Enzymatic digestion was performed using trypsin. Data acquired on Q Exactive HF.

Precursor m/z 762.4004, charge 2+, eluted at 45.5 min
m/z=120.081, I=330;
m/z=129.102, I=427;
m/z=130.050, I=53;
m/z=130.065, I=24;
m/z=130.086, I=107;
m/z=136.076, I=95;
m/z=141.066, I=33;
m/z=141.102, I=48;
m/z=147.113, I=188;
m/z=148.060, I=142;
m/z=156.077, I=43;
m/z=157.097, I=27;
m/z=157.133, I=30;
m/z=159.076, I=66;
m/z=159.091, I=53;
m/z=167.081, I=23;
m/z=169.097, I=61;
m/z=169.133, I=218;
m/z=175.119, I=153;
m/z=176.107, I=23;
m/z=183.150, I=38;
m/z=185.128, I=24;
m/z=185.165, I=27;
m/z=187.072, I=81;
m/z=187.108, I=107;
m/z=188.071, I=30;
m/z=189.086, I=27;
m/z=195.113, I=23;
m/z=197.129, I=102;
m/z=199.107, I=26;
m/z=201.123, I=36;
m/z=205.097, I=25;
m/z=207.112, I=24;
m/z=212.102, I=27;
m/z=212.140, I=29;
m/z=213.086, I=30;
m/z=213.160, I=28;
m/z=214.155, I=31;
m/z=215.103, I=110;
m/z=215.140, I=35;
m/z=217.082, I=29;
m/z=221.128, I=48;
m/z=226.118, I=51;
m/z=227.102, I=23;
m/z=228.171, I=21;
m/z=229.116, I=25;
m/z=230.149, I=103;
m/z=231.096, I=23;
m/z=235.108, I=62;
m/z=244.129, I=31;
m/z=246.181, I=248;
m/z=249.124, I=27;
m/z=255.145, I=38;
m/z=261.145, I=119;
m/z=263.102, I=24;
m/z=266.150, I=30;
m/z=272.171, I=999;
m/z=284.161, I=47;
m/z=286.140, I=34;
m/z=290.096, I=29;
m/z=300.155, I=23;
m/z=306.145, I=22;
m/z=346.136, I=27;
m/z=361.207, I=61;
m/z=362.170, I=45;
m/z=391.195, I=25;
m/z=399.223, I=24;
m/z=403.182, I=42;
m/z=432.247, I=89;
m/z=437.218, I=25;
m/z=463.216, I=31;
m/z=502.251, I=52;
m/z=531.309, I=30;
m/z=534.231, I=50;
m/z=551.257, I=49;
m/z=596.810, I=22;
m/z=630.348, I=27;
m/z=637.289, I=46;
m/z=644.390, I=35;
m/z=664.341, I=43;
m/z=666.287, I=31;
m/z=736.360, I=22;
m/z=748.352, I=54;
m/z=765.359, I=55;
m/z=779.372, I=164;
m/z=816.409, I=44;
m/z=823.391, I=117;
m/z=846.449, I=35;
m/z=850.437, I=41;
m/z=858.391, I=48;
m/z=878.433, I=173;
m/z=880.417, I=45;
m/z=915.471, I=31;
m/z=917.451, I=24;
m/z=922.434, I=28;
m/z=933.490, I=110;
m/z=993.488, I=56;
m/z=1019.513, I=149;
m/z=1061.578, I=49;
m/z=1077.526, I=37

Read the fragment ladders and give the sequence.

The precursor's neutral mass is 1522.786 Da, given m/z 762.4004 and charge 2+.

y series, C-terminal residue first, counted from water plus a proton (19.018):
y1 147.113: +128.095 = K
y2 246.181: +99.068 = V
y3 361.207: +115.026 = D
y4 432.247: +71.040 = A
y5 531.309: +99.062 = V
y6 644.390: +113.081 = L/I
y8 846.449: +202.059 = a gap that may be A + M, or C + V, or D + S (this step gives no order)
y9 933.490: +87.041 = S
y10 1061.578: +128.088 = K
The last y ion falls 462.22 short of MH+, which corresponds to a gap (residues unknown)

The b-ion series, read from the N-terminus, with a start of 1.007 (one proton):
b2 215.103: +214.096 = a gap that may be D + V (this step gives no order)
b3 362.170: +147.067 = F
b4 463.216: +101.046 = T
b? 880.417: +417.201 = a gap (residues unknown)
b? 993.488: +113.071 = L/I

Combined: <gap 214.096>FTKS<gap 202.059>LVADVK. These steps give only the mass of each gap. L = Leu or Ile.

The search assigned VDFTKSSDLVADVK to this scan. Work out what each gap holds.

Gap 214.096 -> VD (214.095)
Gap 202.059 -> SD (202.059)
The peptide's calculated mass is 1522.788 Da.

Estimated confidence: almost certain, 99%
Explained peaks: [(129.102, "y1-H2O"), (120.081, "Imm-F"), (246.181, "y2"), (147.113, "y1"), (215.103, "b2"), (933.490, "y9"), (187.108, "a2"), (130.086, "y1-NH3"), (432.247, "y4"), (361.207, "y3"), (993.488, "b9"), (748.352, "b7-NH3"), (1061.578, "y10"), (880.417, "b8"), (362.170, "b3"), (403.182, "internal SSDL"), (644.390, "y6"), (846.449, "y8"), (286.140, "internal VAD"), (463.216, "b4"), (915.471, "y9-H2O"), (531.309, "y5"), (290.096, "internal SSD"), (399.223, "internal DLVA"), (228.171, "y2-H2O")]